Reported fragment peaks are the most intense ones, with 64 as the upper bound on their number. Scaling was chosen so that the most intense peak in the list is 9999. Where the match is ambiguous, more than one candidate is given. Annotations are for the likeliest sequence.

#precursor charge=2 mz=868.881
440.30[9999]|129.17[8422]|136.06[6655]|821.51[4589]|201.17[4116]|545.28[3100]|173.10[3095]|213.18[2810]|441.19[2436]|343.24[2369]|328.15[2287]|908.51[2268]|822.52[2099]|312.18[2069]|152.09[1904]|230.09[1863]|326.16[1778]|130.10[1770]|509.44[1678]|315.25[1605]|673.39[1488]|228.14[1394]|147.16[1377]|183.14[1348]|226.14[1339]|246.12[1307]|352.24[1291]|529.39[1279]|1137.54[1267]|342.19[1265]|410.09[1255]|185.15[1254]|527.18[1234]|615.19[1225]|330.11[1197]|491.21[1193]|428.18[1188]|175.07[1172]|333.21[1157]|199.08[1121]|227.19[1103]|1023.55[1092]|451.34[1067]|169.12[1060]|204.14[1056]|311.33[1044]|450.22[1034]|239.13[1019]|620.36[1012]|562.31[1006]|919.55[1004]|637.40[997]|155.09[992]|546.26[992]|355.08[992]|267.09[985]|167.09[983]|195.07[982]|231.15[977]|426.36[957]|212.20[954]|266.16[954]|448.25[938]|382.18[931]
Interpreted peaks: y1 = 147.16; y2 = 246.12; y3 = 343.24; y4 = 440.30; y8 = 919.55; b2 = 201.17; y1-18 = 129.17; y2-18 = 228.14; y5-98 = 509.44; y6-98 = 637.40; y8-98 = 821.51; y9-98 = 908.51; y10-98 = 1023.55; y11-98 = 1137.54; b2-18 = 183.14; a2 = 173.10; y4 13C = 441.19
Suggested sequence: AELGMNDSPSQS(ph)PPVK, low, 50%; AELGMNDSPS(ph)QSPPVK, low, 45%
The site of the modification is ambiguous.

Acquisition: The analysed material came from Mus musculus. The instrument used was Orbitrap Fusion Lumos. The fragment scans are low resolution (about ±0.5 m/z).